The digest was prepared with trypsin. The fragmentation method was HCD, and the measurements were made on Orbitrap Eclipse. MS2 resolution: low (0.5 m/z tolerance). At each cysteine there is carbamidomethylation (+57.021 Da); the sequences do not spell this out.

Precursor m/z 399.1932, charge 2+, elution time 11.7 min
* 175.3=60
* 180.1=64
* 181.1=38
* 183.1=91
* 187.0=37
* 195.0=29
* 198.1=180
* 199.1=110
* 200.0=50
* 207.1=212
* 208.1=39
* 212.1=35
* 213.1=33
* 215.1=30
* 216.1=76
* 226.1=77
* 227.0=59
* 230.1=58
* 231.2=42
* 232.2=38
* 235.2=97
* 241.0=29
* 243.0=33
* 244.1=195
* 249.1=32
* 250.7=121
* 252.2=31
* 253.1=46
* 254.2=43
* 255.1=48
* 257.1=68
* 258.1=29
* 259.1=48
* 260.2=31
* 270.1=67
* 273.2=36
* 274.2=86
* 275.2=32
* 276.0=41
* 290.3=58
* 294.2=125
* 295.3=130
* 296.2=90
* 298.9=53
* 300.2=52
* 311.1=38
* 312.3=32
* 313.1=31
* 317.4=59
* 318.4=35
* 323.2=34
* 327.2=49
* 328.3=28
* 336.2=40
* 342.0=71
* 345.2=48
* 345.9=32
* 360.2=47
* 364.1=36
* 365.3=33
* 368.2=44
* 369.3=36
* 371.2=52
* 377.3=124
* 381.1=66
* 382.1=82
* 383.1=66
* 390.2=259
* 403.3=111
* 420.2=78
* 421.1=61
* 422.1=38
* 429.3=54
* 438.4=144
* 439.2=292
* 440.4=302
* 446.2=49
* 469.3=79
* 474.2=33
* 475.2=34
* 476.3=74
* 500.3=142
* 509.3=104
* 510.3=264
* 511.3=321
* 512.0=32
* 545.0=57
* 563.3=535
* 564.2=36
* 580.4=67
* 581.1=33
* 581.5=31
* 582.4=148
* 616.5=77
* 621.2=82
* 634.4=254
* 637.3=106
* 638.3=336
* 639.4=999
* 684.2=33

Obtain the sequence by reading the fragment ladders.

The precursor ion at m/z 399.1932 carries charge 2+, so its neutral mass is 796.372 Da.

The y ions, taken from the C-terminus, build up from water plus a proton (19.018):
y1 175.3: +156.3 = R
y2 290.3: +115.0 = D
y3 377.3: +87.0 = S
y 563.3: +186.0 = a gap (could be W, or A + D, or E + G, or S + V, in either order)
y 634.4: +71.1 = A
The last y ion falls 163.0 short of MH+, which corresponds to Y

Sequence with mass gaps: YA[186.0 Da]SDR.

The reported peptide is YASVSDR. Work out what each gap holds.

- SV: calculated 186.100, observed 186.0
Whole peptide: calculated 796.372 Da, measured 796.372.

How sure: very strong
Marked peaks: 563.3: y5 | 390.2: prec-H2O++ | 634.4: y6 | 207.1: a2 | 294.2: a3 | 377.3: y3 | 403.3: b4-H2O | 235.2: b2 | 175.3: y1 | 290.3: y2 | 564.2: y5 iso1